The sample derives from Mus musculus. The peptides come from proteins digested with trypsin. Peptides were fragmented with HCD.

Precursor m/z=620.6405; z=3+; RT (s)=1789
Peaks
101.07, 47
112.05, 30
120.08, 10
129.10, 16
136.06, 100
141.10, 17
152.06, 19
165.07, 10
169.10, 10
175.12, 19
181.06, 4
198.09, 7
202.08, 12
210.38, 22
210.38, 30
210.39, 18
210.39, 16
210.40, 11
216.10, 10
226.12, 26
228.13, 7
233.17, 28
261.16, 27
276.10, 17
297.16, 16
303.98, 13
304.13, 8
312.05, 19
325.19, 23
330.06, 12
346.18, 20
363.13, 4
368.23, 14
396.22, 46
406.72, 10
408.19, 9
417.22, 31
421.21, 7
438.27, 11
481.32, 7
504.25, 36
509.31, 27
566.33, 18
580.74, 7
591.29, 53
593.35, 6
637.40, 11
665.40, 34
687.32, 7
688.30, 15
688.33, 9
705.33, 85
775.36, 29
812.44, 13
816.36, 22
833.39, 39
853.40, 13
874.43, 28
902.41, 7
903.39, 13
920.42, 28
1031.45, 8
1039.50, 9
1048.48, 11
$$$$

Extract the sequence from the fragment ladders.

For the precursor at m/z 620.6405 in charge state 3+, the neutral mass is 1858.900 Da.

Take water plus a proton (19.018) as the start and read the y series from the C-terminus:
y1 175.12: +156.10 = R
y3 346.18: +171.06 = a gap that fits G + N (order open)
y4 417.22: +71.04 = A
y5 504.25: +87.03 = S
y6 591.29: +87.04 = S
y7 705.33: +114.04 = N
y8 833.39: +128.06 = Q
y9 920.42: +87.03 = S
y10 1048.48: +128.06 = Q
Gap between the last y ion and the whole peptide (MH+): 811.43 = an open gap

We read the b series from the N-terminus, starting from a proton (1.007):
b2 169.10: +168.09 = a gap that fits A + P (order open)
b3 297.16: +128.06 = Q
b4 396.22: +99.06 = V
b5 509.31: +113.09 = L/I
b6 566.33: +57.02 = G
b7 665.40: +99.07 = V
b8 812.44: +147.04 = M(+15.99)

Result: [168.09]QVLGVM[Oxidation]QSQNSSA[171.06]R, incomplete where a mass is shown. L = Leu or Ile.

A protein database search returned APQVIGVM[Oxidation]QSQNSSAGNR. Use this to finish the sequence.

168.09 Da is AP, whose residues add up to 168.090.
171.06 Da is GN, whose residues add up to 171.064.
Whole peptide: calculated 1858.896 Da, measured 1858.900.

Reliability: 0.99
Explained peaks: 101.07 immonium Q; 141.10 a2; 169.10 b2; 175.12 y1; 198.09 int QS-18; 202.08 int NS; 216.10 int QS; 226.12 int PQ; 228.13 int QV; 276.10 int M[Oxidation]Q; 297.16 b3; 304.13 int GVM[Oxidation]; 325.19 int PQV; 346.18 y3; 363.13 int M[Oxidation]QS; 368.23 a4; 396.22 b4; 408.19 y8-18(2+); 417.22 y4; 438.27 int PQVI; 481.32 a5; 504.25 y5; 509.31 b5; 566.33 b6; 591.29 y6; 637.40 a7; 665.40 b7; 687.32 y7-18; 688.30 y7-17; 705.33 y7; 812.44 b8; 816.36 y8-17; 833.39 y8; 902.41 y9-18; 903.39 y9-17; 920.42 y9; 1031.45 y10-17; 1048.48 y10